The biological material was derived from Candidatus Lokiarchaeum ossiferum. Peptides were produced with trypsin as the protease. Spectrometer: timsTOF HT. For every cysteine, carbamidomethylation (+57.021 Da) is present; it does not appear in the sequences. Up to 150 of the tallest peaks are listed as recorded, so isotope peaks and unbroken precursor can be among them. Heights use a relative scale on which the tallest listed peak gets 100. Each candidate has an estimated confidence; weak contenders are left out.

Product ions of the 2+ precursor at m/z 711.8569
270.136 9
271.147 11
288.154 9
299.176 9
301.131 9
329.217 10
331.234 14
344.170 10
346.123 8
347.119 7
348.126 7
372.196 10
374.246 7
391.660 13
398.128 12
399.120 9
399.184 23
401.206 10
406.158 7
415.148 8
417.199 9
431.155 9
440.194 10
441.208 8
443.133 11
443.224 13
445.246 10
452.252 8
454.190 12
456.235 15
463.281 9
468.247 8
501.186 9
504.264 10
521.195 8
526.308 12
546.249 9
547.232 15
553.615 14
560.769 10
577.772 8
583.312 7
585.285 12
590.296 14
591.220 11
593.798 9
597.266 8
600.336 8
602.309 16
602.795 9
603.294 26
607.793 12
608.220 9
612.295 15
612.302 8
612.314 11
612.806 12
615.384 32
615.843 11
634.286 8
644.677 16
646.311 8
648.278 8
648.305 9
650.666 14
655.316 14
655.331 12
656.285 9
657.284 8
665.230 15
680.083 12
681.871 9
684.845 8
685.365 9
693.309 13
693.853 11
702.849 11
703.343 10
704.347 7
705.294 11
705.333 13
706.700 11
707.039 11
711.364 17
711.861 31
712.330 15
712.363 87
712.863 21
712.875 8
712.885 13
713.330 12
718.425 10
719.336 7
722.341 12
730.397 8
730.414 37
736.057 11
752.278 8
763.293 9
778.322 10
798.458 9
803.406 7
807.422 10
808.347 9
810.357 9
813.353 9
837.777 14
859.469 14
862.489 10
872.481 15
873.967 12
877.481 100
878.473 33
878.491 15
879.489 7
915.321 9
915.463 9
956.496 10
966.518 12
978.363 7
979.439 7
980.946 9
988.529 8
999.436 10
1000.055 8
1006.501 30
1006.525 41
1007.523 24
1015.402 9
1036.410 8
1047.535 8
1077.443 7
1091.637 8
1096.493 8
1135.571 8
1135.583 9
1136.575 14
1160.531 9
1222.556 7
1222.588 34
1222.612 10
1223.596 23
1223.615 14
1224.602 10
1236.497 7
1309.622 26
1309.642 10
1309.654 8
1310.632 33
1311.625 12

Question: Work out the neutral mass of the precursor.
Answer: The value is 1421.699 Da, the product of (m/z − 1.00728) and 2.

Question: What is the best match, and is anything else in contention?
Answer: ISSEEFDGINAIK
Reliability: almost certain

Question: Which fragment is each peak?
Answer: {"877.48": "y_8", "1006.53": "y_9", "730.41": "y_7", "1222.59": "y_11", "1310.63": "y_12 isotope", "615.38": "y_6", "711.86": "precursor²⁺", "603.29": "y_11-NH3²⁺", "1309.62": "y_12", "1007.52": "y_9 isotope", "1223.60": "y_11 isotope", "399.18": "b_4-H2O", "878.49": "y_8 isotope", "655.32": "y_12²⁺", "331.23": "y_3", "859.47": "y_8-H2O", "693.31": "b_6", "1311.63": "y_12 2nd isotope", "702.85": "precursor-H2O²⁺", "1224.60": "y_11 2nd isotope", "546.25": "b_5", "1135.58": "y_10", "417.20": "b_4", "602.80": "y_11-H2O²⁺", "808.35": "b_7", "288.15": "b_3", "988.53": "y_9-H2O", "646.31": "y_12-H2O²⁺", "346.12": "int(SEE)", "879.49": "y_8 2nd isotope"}

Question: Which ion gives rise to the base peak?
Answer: It is y_8 at m/z 877.481: the last 8 residues (FDGINAIK), charge 1+.

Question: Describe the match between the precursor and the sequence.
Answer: With a calculated m/z of 711.8592, the error comes to -3.2 ppm.